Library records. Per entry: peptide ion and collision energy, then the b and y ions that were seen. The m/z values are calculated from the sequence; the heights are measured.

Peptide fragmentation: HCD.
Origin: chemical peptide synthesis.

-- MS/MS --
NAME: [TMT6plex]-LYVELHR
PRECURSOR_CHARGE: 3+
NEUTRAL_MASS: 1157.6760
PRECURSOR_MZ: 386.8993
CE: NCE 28
156.593 / 100 y2^2+; 175.119 / 290 y1; 213.135 / 110 y3^2+; 312.178 / 350 y2;
343.254 / 509 b1; 425.262 / 460 y3; 506.318 / 999 b2; 554.305 / 519 y4;
605.386 / 370 b3; 653.373 / 50 y5; 734.429 / 220 b4; 847.513 / 30 b5

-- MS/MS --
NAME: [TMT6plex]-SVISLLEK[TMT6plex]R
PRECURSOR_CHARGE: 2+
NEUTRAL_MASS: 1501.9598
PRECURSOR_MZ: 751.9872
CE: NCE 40
175.119 / 689 y1; 317.202 / 999 b1; 416.271 / 929 b2; 444.297 / 30 y5^2+;
487.813 / 40 y6^2+; 529.355 / 589 b3; 532.377 / 979 y2; 544.355 / 40 y7^2+;
593.890 / 40 y8^2+; 616.387 / 569 b4; 661.419 / 130 y3; 664.931 / 220 b8^2+;
729.471 / 450 b5; 774.503 / 160 y4; 842.555 / 350 b6; 887.588 / 130 y5;
971.597 / 410 b7; 974.620 / 470 y6; 1087.704 / 440 y7; 1186.772 / 330 y8

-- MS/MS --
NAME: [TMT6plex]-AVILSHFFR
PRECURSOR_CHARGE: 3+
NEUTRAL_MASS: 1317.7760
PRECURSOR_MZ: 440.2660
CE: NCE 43
175.119 / 210 y1; 301.207 / 629 b1; 303.661 / 70 y4^2+; 322.187 / 110 y2;
347.177 / 10 y5^2+; 400.276 / 999 b2; 469.256 / 280 y3; 513.360 / 420 b3;
606.315 / 80 y4; 626.444 / 80 b4; 693.347 / 110 y5; 713.476 / 20 b5;
806.431 / 30 y6

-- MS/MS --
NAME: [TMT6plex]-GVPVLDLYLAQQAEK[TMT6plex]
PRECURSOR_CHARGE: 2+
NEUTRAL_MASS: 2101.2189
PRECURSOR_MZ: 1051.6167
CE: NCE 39
287.192 / 569 b1; 376.276 / 430 y1; 386.260 / 999 b2; 483.313 / 80 b3;
505.318 / 150 y2; 576.355 / 190 y3; 582.381 / 230 b4; 695.465 / 90 b5;
704.414 / 170 y4; 810.492 / 490 b6; 832.473 / 100 y5; 903.510 / 280 y6;
923.576 / 240 b7; 1016.594 / 120 y7; 1086.640 / 190 b8; 1179.657 / 90 y8;
1270.761 / 60 b10; 1292.741 / 170 y9; 1407.768 / 70 y10; 1716.973 / 70 y13

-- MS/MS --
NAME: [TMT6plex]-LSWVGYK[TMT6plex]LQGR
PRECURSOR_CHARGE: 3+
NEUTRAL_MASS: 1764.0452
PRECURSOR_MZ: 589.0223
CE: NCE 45
175.119 / 549 y1; 232.140 / 220 y2; 343.254 / 609 b1; 360.199 / 190 y3;
415.774 / 30 y5^2+; 430.286 / 999 b2; 473.283 / 220 y4; 497.306 / 40 y6^2+;
525.817 / 110 y7^2+; 575.351 / 100 y8^2+; 616.366 / 699 b3; 646.892 / 230 b7^2+;
668.390 / 90 y9^2+; 703.434 / 40 b8^2+; 711.906 / 180 y10^2+; 715.434 / 240 b4;
767.463 / 20 b9^2+; 772.456 / 380 b5; 795.974 / 60 b10^2+; 830.541 / 80 y5;
935.519 / 160 b6; 993.604 / 150 y6; 1050.626 / 380 y7; 1149.694 / 190 y8;
1335.773 / 50 y9; 1422.806 / 80 y10

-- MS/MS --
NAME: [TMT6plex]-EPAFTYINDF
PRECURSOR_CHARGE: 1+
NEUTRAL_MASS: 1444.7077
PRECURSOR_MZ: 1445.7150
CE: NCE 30
359.213 / 999 b1; 456.266 / 150 b2; 527.303 / 240 b3; 674.371 / 490 b4;
775.419 / 470 b5; 938.482 / 569 b6; 1051.566 / 280 b7; 1087.510 / 110 y9;
1165.609 / 140 b8; 1280.636 / 230 b9

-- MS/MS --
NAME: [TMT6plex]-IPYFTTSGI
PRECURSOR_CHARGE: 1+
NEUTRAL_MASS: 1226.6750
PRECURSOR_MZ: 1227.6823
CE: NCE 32
276.155 / 40 y3; 343.254 / 999 b1; 377.203 / 30 y4; 440.307 / 70 b2;
478.251 / 30 y5; 603.370 / 210 b3; 625.319 / 40 y6; 750.439 / 190 b4;
851.486 / 120 b5; 885.435 / 200 y8; 952.534 / 70 b6; 1039.566 / 60 b7;
1096.588 / 30 b8